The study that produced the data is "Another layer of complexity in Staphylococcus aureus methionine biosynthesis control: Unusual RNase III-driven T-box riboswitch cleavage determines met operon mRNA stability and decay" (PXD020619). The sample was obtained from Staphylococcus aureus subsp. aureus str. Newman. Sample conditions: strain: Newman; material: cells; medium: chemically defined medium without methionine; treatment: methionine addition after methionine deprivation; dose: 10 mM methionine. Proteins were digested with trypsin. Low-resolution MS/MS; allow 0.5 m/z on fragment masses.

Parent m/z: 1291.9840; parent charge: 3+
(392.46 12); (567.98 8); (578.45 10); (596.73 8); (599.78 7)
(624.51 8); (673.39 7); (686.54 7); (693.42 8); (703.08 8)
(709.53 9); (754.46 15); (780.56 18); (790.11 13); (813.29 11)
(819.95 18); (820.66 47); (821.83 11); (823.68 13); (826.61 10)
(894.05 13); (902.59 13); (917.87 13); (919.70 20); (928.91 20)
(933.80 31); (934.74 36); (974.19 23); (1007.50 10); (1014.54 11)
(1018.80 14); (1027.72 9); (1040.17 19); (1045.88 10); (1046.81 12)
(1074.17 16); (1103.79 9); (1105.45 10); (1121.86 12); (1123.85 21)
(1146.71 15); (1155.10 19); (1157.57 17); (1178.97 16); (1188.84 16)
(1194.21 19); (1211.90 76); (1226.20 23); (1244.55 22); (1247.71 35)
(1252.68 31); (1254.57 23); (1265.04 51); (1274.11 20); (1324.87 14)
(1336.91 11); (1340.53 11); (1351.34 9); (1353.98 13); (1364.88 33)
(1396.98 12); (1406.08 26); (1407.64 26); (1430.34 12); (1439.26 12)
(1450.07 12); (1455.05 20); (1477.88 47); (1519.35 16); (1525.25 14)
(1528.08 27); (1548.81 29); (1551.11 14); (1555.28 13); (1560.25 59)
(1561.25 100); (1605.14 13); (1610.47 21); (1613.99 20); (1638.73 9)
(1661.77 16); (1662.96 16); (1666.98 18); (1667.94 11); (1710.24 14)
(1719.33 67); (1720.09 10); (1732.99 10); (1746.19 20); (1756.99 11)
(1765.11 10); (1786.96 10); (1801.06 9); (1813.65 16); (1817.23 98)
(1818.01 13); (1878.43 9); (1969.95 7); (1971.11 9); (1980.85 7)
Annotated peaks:
- 624.51: y6
- 820.66: y8
- 933.80: y9
- 1046.81: y10
- 1605.14: y30 2+
- 1719.33: y32 2+
- 1146.71: y32 3+
- 1817.23: y34 2+
- 1211.90: y34 3+
- 1123.85: b10
- 1528.08: b28 2+
- 780.56: b7-NH3
- 1406.08: b26-H2O 2+
- 821.83: y8 isotope
Proposed sequence: QLPVPMMNIVNGGSHSDAPIAFQEFM(+15.99)ILPVGATTFK (0.60); or QLPVPMM(+15.99)NIVNGGSHSDAPIAFQEFMILPVGATTFK (0.20); or QLPVPM(+15.99)MNIVNGGSHSDAPIAFQEFMILPVGATTFK (0.05)
Taxon: Staphylococcus aureus | Precursor neutral mass: 3872.930 Da